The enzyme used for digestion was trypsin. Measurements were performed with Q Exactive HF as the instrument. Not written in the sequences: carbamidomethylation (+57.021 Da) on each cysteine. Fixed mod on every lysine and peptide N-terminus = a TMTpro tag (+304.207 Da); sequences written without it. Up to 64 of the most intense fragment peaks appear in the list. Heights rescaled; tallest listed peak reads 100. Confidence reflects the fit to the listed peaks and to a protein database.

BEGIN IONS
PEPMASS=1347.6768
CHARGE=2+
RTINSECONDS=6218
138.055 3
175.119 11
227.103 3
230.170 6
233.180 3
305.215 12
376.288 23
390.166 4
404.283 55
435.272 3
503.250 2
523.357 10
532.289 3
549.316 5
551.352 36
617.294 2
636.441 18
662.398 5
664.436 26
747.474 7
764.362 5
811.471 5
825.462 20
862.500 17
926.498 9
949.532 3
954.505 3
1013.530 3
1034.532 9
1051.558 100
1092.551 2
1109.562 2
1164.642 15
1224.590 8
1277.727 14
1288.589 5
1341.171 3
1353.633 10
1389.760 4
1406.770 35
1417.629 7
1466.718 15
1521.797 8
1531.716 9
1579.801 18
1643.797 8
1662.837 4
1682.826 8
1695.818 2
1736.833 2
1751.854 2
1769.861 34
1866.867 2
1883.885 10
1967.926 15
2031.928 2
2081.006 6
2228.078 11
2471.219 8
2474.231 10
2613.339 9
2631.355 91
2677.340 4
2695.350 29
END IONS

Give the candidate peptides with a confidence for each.
VFIM(+15.99)DSCDELIPEYLNFIR
P(correct): 0.99
Next best: none found

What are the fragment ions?
175.119,y_1
227.103,internal PE
305.215,cleaved tag
376.288,a_1
390.166,internal PEY
404.283,b_1
435.272,y_3
503.250,internal IPEY
523.357,a_2
532.289,y_4-NH3
549.316,y_4
551.352,b_2
617.294,internal PEYLN
636.441,a_3
662.398,y_5
664.436,b_3
747.474,b_4-CH4SO
764.362,internal PEYLNF
811.471,b_4
825.462,y_6
862.500,b_5-CH4SO
926.498,b_5
949.532,b_6-CH4SO
954.505,y_7
1013.530,b_6
1034.532,y_8-NH3
1051.558,y_8
1109.562,b_7-CH4SO
1164.642,y_9
1224.590,b_8-CH4SO
1277.727,y_10
1288.589,b_8
1353.633,b_9-CH4SO
1406.770,y_11
1417.629,b_9
1466.718,b_10-CH4SO
1521.797,y_12
1579.801,b_11-CH4SO
1643.797,b_11
1866.867,y_15-NH3
1883.885,y_15